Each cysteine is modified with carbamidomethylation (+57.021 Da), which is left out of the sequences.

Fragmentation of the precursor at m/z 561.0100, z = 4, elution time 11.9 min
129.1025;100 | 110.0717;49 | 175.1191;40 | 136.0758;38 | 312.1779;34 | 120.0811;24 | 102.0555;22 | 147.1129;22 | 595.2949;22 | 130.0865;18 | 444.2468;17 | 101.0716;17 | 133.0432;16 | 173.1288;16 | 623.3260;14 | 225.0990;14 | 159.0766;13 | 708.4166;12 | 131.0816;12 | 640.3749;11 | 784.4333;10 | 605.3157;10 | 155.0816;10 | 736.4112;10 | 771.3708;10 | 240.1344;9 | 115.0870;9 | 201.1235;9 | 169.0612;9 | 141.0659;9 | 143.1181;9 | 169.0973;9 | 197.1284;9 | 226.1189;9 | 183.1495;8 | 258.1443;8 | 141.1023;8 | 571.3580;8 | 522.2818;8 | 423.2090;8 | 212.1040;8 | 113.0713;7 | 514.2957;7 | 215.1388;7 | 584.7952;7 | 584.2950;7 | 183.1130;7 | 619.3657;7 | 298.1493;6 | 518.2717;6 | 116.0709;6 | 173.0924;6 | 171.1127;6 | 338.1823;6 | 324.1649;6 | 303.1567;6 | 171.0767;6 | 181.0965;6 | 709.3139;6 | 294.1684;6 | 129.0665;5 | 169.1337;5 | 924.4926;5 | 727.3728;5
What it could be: {"RHEVTICN(+0.98)YEASANPADHR": "40%", "RHEVTICNYEASAN(+0.98)PADHR": "30%", "RHEVTICNYEASANPADHR as its M+1 isotope": "15%"}
Protein match: PITH domain-containing protein 1 (PITHD1, Q9GZP4)
Protein positions: 181-199
Taxon: Homo sapiens
Measured neutral mass: 2240.011 Da
Interpreted peaks, assuming the first: immonium H (110.0717), y1 (175.1191), immonium Y (136.0758), y2 (312.1779), immonium E (102.0555), y5 (595.2949), immonium C(cam) (133.0432), b5 (623.3260), a6 (708.4166), b5-H2O (605.3157), b6 (736.4112), b4 (522.2818), b3 (423.2090), y5++ (298.1493), b2 (294.1684)

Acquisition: This one is from Homo sapiens. Protease for the digest: trypsin. The peptide ions were fragmented by HCD.